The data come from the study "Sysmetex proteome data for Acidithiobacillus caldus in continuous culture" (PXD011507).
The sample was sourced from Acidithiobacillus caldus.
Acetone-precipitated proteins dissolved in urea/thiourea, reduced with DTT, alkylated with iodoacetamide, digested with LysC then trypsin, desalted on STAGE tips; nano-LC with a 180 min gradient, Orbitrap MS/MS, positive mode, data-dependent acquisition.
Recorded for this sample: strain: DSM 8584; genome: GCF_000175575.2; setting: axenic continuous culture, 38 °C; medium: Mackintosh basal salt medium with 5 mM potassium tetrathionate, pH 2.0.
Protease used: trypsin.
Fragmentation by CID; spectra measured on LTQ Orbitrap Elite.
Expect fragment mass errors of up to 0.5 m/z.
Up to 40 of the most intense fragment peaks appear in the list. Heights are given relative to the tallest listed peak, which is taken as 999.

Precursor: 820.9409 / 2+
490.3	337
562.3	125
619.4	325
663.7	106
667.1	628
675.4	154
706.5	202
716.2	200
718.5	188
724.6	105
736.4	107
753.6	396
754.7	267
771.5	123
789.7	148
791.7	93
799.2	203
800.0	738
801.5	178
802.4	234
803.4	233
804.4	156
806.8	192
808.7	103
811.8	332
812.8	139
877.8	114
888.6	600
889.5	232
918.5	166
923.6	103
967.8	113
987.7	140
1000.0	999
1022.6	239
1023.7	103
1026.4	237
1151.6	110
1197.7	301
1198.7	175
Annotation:
490.3 → y4
619.4 → y5
718.5 → y6
888.6 → y8
987.7 → y9
1197.7 → y11
663.7 → y12²⁺
753.6 → b7
923.6 → b9
1022.6 → b10
1151.6 → b11
736.4 → b7-NH3
811.8 → precursor-H2O²⁺
889.5 → y8 13C
1023.7 → b10 13C
1198.7 → y11 13C
Matches:
1. DAEQPLVGLVEPAFR [0.99]
Elemental formula: C74H117N19O23 | Error: +6.3 ppm | Matched intensity: 39% | Bond coverage: 7 of 14 | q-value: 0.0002 | Measured neutral mass: 1639.867 Da | Order not fixed by the main ion series: D1-E3, P5-L6, G8-L9, P12-R15